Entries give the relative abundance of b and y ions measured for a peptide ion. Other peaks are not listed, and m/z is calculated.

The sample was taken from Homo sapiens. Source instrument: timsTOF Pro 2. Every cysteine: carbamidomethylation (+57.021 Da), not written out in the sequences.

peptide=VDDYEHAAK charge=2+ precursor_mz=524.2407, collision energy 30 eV
289.187; 24.2 "y(3)"
330.130; 54.7 "b(3)"
426.246; 58.9 "y(4)"
555.289; 36.8 "y(5)"
622.235; 100.0 "b(5)"
718.352; 23.2 "y(6)"
759.294; 22.1 "b(6)"
830.332; 12.6 "b(7)"
833.379; 46.3 "y(7)"
948.406; 40.0 "y(8)"

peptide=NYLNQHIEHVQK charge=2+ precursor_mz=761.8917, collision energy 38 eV
275.171; 52.4 "y(2)"
374.240; 59.5 "y(3)"
391.198; 64.3 "b(3)"
511.299; 59.5 "y(4)"
633.299; 85.7 "b(5)"
640.341; 100.0 "y(5)"
753.425; 52.4 "y(6)"
770.358; 78.6 "b(6)"
883.442; 26.2 "b(7)"
890.484; 61.9 "y(7)"
1012.485; 33.3 "b(8)"
1018.543; 54.8 "y(8)"
1132.586; 26.2 "y(9)"
1245.670; 26.2 "y(10)"
1248.612; 23.8 "b(10)"

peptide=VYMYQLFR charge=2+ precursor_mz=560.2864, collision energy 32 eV
263.139; 67.5 "b(2)"
322.187; 9.2 "y(2)"
394.180; 45.0 "b(3)"
435.271; 10.8 "y(3)"
563.330; 28.3 "y(4)"
685.301; 30.0 "b(5)"
726.393; 56.7 "y(5)"
857.434; 100.0 "y(6)"
1020.497; 63.3 "y(7)"

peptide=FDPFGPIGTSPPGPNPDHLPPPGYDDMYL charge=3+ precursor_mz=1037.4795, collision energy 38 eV
263.103; 15.9 "b(2)"
295.165; 100.0 "y(2)"
360.155; 21.2 "b(3)"
426.206; 33.2 "y(3)"
507.224; 26.0 "b(4)"
541.233; 27.9 "y(4)"
564.245; 39.4 "b(5)"
656.260; 31.7 "y(5)"
661.298; 20.2 "b(6)"
774.382; 43.8 "b(7)"
815.366; 13.9 "y(14)^2+"
819.323; 18.8 "y(6)"
831.404; 24.5 "b(8)"
876.344; 12.0 "y(7)"
915.926; 21.6 "b(18)^2+"
920.914; 12.5 "y(16)^2+"
932.451; 14.4 "b(9)"
972.468; 30.3 "b(19)^2+"
973.397; 13.9 "y(8)"
997.951; 4.8 "y(18)^2+"
1019.483; 26.0 "b(10)"
1020.994; 4.8 "b(20)^2+"
1046.478; 25.0 "y(19)^2+"
1069.521; 6.2 "b(21)^2+"
1070.450; 6.2 "y(9)"
1089.994; 33.2 "y(20)^2+"
1116.536; 5.3 "b(11)"
1146.558; 17.3 "b(23)^2+"
1167.503; 18.3 "y(10)"
1169.028; 13.0 "y(22)^2+"
1225.570; 11.1 "y(23)^2+"
1228.089; 18.8 "b(24)^2+"
1302.607; 34.1 "y(25)^2+"
1343.116; 29.3 "b(26)^2+"
1408.637; 30.8 "b(27)^2+"
1481.706; 14.4 "b(15)"

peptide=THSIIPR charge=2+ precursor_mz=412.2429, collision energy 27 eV
239.114; 23.9 "b(2)"
272.172; 25.5 "y(2)"
326.146; 8.1 "b(3)"
385.256; 31.7 "y(3)"
439.230; 8.9 "b(4)"
498.340; 64.8 "y(4)"
585.372; 100.0 "y(5)"
722.431; 14.3 "y(6)"

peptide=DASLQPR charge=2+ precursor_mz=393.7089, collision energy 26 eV
272.172; 22.8 "y(2)"
274.103; 9.7 "b(3)"
400.230; 33.6 "y(3)"
513.314; 28.6 "y(4)"
515.246; 13.3 "b(5)"
600.346; 100.0 "y(5)"
671.383; 3.3 "y(6)"

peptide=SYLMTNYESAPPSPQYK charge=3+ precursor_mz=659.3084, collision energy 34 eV
251.103; 36.1 "b(2)"
310.176; 31.3 "y(2)"
360.190; 42.8 "y(6)^2+"
364.187; 55.8 "b(3)"
408.716; 100.0 "y(7)^2+"
495.227; 37.4 "b(4)"
535.287; 40.8 "y(4)"
552.272; 40.8 "y(10)^2+"
596.275; 44.2 "b(5)"
622.320; 30.6 "y(5)"
710.318; 28.6 "b(6)"
719.372; 79.6 "y(6)"
741.349; 64.0 "y(13)^2+"
816.425; 46.3 "y(7)"
873.381; 37.4 "b(7)"
887.462; 32.0 "y(8)"
974.494; 13.6 "y(9)"
1002.424; 46.3 "b(8)"
1266.600; 15.0 "y(11)"

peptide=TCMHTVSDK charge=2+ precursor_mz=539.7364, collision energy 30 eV
262.086; 53.0 "b(2)"
262.140; 33.3 "y(2)"
349.172; 51.5 "y(3)"
448.240; 15.1 "y(4)"
549.288; 100.0 "y(5)"
631.233; 21.2 "b(5)"
686.347; 97.0 "y(6)"
730.301; 57.6 "b(6)"
817.387; 33.3 "y(7)"

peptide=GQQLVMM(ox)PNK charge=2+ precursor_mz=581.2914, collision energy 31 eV
261.156; 34.2 "y(2)"
314.146; 50.6 "b(3)"
358.208; 100.0 "y(3)"
427.230; 32.9 "b(4)"
505.244; 34.9 "y(4)"
526.298; 29.6 "b(5)"
636.284; 38.8 "y(5)"
735.353; 51.3 "y(6)"
804.374; 13.8 "b(7)"
848.437; 91.5 "y(7)"
976.495; 20.4 "y(8)"

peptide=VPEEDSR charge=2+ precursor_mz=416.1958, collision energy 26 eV
262.151; 39.5 "y(2)"
377.178; 17.2 "y(3)"
506.221; 27.1 "y(4)"
635.263; 100.0 "y(5)"
732.316; 49.4 "y(6)"